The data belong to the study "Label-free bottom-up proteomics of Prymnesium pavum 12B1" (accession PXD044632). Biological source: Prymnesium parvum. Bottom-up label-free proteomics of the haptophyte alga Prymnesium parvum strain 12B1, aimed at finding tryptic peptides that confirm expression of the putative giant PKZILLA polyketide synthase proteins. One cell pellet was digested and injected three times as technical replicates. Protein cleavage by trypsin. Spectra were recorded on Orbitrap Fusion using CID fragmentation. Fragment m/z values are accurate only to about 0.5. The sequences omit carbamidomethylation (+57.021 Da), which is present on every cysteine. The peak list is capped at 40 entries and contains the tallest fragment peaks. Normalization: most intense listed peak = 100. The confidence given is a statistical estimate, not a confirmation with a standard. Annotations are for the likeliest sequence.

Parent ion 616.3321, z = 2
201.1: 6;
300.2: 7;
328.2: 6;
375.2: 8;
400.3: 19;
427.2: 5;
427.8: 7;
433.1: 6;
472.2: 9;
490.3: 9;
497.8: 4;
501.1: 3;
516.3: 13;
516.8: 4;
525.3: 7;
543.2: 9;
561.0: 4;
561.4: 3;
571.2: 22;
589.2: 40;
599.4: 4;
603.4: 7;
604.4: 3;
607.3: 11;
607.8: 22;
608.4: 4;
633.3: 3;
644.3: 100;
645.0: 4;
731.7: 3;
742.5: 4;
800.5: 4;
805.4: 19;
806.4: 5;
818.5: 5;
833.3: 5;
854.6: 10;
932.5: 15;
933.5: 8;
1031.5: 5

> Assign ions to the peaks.
375.2 y3 +SLR, 490.3 y4 +D, 603.4 y5 +L, 818.5 y7 +SQ, 932.5 y8 +N, 1031.5 y9 +V, 516.3 y9(2+), 201.1 b2 +SL, 300.2 b3 +V, 742.5 b7, 472.2 y4-H2O, 800.5 y7-H2O, 607.3 precursor-H2O(2+), 604.4 y5 13C, 933.5 y8 13C

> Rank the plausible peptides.
SLVNSQLDSLR
ID confidence: 0.99

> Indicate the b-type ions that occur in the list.
b2, b3 and b7.

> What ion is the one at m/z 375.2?
The ion observed at m/z 375.2 is y3. It represents the last 3 residues (SLR), charge 1+.

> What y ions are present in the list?
y3, y4, y5, y7, y8 and y9.